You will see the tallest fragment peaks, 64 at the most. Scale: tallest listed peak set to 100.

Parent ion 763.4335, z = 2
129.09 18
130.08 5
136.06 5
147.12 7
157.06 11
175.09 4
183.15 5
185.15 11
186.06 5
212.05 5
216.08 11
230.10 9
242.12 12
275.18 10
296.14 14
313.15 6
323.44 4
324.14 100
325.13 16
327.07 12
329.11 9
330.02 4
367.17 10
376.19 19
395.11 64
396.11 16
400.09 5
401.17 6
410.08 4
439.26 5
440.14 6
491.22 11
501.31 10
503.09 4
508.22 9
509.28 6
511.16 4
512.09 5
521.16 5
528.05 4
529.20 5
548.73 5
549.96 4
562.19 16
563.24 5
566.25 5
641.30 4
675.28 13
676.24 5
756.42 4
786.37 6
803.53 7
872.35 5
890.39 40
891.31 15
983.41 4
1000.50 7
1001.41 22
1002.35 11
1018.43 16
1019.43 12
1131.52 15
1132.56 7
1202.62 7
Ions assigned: [(324.14, "b3"), (395.11, "b4"), (890.39, "y8"), (1001.41, "y9-NH3"), (376.19, "y3"), (129.09, "y1-H2O"), (562.19, "y5"), (1018.43, "y9"), (396.11, "b4 iso1"), (1131.52, "y10"), (891.31, "y8 iso1"), (296.14, "a3"), (675.28, "y6"), (1019.43, "y9 iso1"), (1002.35, "y9-NH3 iso1"), (491.22, "y4 or b5-NH3"), (275.18, "y2"), (367.17, "a4"), (508.22, "b5"), (1202.62, "y11"), (147.12, "y1"), (1000.50, "y9-H2O"), (786.37, "y7-NH3"), (566.25, "y10++"), (183.15, "a2"), (676.24, "y6 iso1"), (563.24, "y5 iso1"), (872.35, "y8-H2O")]
Top candidate: [Ammonia-loss]-QVLALQSQLADTKK
Confidence: 99%
Other candidates: none
Formula: C67H116N18O22; Calculated monoisotopic mass: 1524.8512 Da; Error: +0.8 ppm; Backbone bonds with an ion: 9 of 13; Protein's organism: Rattus norvegicus

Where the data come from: The biological material was derived from Rattus norvegicus. Spectrometer: Orbitrap Fusion Lumos. Fragment m/z values are accurate only to about 0.5.